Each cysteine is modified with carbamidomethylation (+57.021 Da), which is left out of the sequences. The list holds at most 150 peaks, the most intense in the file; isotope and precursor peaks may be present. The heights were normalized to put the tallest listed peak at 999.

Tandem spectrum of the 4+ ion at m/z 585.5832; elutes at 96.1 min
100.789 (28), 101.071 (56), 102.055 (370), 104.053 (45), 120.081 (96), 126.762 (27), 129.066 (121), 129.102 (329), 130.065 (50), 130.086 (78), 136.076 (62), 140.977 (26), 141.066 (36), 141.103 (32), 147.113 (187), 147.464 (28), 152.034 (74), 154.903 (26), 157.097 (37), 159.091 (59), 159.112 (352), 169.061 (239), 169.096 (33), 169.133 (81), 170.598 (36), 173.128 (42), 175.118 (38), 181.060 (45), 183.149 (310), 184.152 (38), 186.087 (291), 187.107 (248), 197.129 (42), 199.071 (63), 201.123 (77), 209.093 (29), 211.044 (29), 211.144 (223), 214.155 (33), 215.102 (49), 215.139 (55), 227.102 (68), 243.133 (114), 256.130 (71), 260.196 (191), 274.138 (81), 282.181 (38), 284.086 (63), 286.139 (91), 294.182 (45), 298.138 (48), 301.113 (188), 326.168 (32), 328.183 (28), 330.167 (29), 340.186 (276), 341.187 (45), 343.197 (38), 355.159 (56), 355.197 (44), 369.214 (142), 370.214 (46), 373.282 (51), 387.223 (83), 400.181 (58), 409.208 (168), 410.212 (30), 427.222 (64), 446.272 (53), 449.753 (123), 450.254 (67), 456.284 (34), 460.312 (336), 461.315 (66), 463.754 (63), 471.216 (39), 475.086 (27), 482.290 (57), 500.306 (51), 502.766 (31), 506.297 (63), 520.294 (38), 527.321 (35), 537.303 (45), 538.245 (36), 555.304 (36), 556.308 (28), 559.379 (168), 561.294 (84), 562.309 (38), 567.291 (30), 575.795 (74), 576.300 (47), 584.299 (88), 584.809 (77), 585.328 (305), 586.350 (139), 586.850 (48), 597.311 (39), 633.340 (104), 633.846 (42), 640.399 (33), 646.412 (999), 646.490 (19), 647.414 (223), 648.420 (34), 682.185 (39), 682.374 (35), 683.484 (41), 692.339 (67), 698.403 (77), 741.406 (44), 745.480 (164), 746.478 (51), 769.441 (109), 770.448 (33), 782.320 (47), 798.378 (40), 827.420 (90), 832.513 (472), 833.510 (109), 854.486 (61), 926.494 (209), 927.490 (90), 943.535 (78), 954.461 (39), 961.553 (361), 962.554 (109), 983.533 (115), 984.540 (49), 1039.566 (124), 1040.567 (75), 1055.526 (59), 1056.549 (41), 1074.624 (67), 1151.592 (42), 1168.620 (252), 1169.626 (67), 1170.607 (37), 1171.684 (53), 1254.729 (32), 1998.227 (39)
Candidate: GQDVALKDVIEPLESVSVSIIK
Estimated probability: 0.99
Other candidates: none found
Chemical formula: C104H179N25O35
Monoisotopic mass: 2338.2995 Da
Matched intensity: 67%
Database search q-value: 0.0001
Source protein: PsbP C-terminal domain-containing protein (AXG93_698s1060, A0A176VFK9)
Location: 116-137
Order taken from the database: G1-Q2, L6-D8
Matched peaks: imm(Q) at 101.071 | imm(E) at 102.055 | y1-H2O at 129.102 | y1-NH3 at 130.086 | y1 at 147.113 | int SV-CO at 159.112 | b2-NH3 at 169.061 | int SV-H2O at 169.096 | int SI-CO at 173.128 | int PL-CO at 183.149 | int PL-CO iso1 at 184.152 | b2 at 186.087 | int SV at 187.107 | int SI at 201.123 | int EP-H2O at 209.093 | int PL at 211.144 | int DV at 215.102 | int IE-CO at 215.139 | int EP at 227.102 | int IE at 243.133 | int SVS-H2O at 256.130 | y2 at 260.196 | int SVS at 274.138 | b3-NH3 at 284.086 | int DVA at 286.139 | b3 at 301.113 | int LES at 330.167 | int IEP at 340.186 | int IEP iso1 at 341.187 | int KDV at 343.197 | y3 at 373.282 | int SVSI at 387.223 | b4 at 400.181 | y4 at 460.312 | y4 iso1 at 461.315 | b9 2+ at 463.754 | b5 at 471.216 | b10 2+ at 520.294 | y5 at 559.379 | b12 2+ at 633.340 | b12 2+ iso1 at 633.846 | y6 at 646.412 | y6 iso1 at 647.414 | y6 iso2 at 648.420 | y13-H2O 2+ at 698.403 | y7 at 745.480 | y7 iso1 at 746.478 | b8 at 827.420 | y8 at 832.513 | y8 iso1 at 833.510 | b9 at 926.494 | b9 iso1 at 927.490 | y9-H2O at 943.535 | y9 at 961.553 | y9 iso1 at 962.554 | b10 at 1039.566 | b10 iso1 at 1040.567 | y10 at 1074.624 | b11-NH3 at 1151.592 | b11 at 1168.620 | b11 iso1 at 1169.626 | y11 at 1171.684

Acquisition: Organism(s): Marchantia polymorpha. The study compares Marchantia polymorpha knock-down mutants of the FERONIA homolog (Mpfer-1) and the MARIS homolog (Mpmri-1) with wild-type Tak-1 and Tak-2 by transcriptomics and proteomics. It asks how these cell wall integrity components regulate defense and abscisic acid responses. The sample: run type: fraction series; material: thallus with rhizoids; pooled conditions: Tak-1, Tak-2, Mpfer-1, Mpmri-1; extract: strong cation exchange fractionation; fraction: SCX fraction 7. The protease here was trypsin. MS instrument: Q Exactive Plus | fragmentation: HCD.